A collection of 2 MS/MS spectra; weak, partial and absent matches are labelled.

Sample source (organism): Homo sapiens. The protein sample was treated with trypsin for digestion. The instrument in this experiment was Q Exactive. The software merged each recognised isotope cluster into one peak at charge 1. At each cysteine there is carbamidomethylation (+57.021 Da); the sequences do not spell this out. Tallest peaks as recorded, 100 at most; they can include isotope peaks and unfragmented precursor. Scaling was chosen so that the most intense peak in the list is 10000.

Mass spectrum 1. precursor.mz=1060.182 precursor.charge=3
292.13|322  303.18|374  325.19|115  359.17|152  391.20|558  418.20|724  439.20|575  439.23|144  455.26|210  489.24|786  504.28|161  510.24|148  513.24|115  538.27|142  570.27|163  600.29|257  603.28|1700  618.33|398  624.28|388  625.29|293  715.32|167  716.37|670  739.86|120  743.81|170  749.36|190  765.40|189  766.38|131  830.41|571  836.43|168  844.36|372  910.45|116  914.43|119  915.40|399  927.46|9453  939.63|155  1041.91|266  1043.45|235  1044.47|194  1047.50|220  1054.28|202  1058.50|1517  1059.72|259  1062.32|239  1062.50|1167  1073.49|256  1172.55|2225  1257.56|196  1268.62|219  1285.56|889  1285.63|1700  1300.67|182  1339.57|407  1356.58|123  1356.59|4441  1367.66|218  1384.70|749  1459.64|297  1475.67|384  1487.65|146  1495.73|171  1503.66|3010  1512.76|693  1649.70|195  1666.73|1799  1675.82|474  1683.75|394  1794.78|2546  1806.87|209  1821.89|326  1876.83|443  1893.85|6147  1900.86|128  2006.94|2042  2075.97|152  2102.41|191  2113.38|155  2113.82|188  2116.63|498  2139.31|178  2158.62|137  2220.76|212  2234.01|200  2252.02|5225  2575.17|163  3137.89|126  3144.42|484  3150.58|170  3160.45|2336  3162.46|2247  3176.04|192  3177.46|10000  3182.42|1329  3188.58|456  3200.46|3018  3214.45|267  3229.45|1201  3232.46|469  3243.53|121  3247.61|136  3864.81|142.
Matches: no reliable match

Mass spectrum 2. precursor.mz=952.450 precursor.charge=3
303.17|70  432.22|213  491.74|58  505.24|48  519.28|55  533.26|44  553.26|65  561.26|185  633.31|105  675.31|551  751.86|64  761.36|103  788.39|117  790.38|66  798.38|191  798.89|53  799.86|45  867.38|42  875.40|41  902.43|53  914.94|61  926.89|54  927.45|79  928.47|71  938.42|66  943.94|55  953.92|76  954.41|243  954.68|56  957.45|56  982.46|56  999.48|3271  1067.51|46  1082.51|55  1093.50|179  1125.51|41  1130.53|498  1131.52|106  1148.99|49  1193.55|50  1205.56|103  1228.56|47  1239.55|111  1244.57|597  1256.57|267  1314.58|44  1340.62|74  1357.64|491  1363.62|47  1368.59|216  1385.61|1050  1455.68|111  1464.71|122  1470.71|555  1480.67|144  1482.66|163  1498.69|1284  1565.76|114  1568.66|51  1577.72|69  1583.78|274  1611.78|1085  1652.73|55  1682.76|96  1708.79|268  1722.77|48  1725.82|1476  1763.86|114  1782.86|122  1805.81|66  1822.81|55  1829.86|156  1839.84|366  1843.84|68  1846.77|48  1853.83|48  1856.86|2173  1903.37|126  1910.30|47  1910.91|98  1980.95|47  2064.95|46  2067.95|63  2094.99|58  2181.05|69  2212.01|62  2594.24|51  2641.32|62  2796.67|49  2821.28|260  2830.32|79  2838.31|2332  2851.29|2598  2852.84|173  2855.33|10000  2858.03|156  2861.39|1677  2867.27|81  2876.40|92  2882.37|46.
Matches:
1. EEPKCLELEQKMTSDSPPEDIDHK (prob. 40%)
Assigned peaks:
b8: 999.48
y16: 1856.86
b12-NH3: 1498.69
y16-NH3: 1839.84
b10: 1256.57
y11: 1239.55
y12: 1340.62
y19: 2212.01
b8-NH3²⁺: 491.74
b8-NH3: 982.46
y23²⁺: 1363.62